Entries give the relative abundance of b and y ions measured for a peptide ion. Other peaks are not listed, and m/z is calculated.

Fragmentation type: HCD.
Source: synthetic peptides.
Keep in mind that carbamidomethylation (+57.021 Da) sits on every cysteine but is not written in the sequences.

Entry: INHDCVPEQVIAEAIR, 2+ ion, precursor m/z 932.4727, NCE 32
175.12 6 y1
228.13 1 b2
288.20 1 y2
359.24 6 y3
365.19 11 b3
480.22 13 b4
488.28 2 y4
559.32 7 y5
563.32 1 y10²⁺
596.77 1 b10²⁺
640.25 14 b5
672.40 5 y6
739.32 19 b6
753.36 1 b13²⁺
771.47 4 y7
818.91 24 y14²⁺
875.93 6 y15²⁺
899.53 5 y8
965.41 2 b8
1028.57 3 y9
1093.47 1 b9
1125.63 100 y10
1192.54 2 b10
1224.69 11 y11
1305.63 1 b11
1376.66 1 b12
1384.73 17 y12
1499.75 16 y13
1505.71 1 b13
1636.81 2 y14

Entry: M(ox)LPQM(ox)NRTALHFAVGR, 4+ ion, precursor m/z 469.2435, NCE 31
175.12 10 y1
232.14 3 y2
261.13 8 b2
275.16 2 y5²⁺
331.21 12 y3
343.69 17 y6²⁺
400.23 3 y7²⁺
402.25 35 y4
435.75 1 y8²⁺
463.58 4 y12³⁺
486.27 3 y9²⁺
506.26 9 y13³⁺
538.25 1 b9²⁺
538.62 100 y14³⁺
548.28 1 b14³⁺
549.31 51 y5
576.31 3 y15³⁺
594.80 4 b10²⁺
621.35 4 y11²⁺
686.37 10 y6
694.86 9 y12²⁺
758.89 9 y13²⁺
799.46 2 y7

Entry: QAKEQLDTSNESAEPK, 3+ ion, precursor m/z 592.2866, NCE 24
147.11 23 y1
244.17 100 y2
349.70 20 b6²⁺
407.21 44 b7²⁺
444.25 22 y4
457.73 27 b8²⁺
481.72 19 y9²⁺
501.25 15 b9²⁺
531.28 84 y5
539.24 18 y10²⁺
585.30 22 b5
660.32 52 y6
774.36 86 y7
788.38 22 y14²⁺
813.41 27 b7
861.39 74 y8
962.44 67 y9
1077.47 35 y10

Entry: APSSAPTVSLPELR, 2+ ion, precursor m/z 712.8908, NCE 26
169.10 5 b2
175.12 2 y1
256.13 4 b3
288.20 6 y2
343.16 9 b4
414.20 28 b5
506.30 12 y9²⁺
511.25 1 b6
514.30 10 y4
541.81 2 y10²⁺
612.30 1 b7
627.38 3 y5
628.85 1 y12²⁺
677.37 14 y13²⁺
711.37 3 b8
714.41 15 y6
798.40 1 b9
813.48 4 y7
911.48 2 b10
914.53 5 y8
1011.58 100 y9
1082.62 8 y10
1137.58 2 b12
1169.65 6 y11
1256.68 10 y12

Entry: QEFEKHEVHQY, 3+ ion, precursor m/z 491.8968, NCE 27
182.08 33 y1
258.11 14 b2
310.14 37 y2
406.69 45 y6²⁺
447.20 13 y3
464.71 3 b7²⁺
470.74 30 y7²⁺
534.22 4 b4
535.26 16 y8²⁺
546.27 13 y4
582.78 32 b9²⁺
608.79 100 y9²⁺
646.80 24 b10²⁺
673.31 30 y10²⁺
675.31 24 y5
812.37 11 y6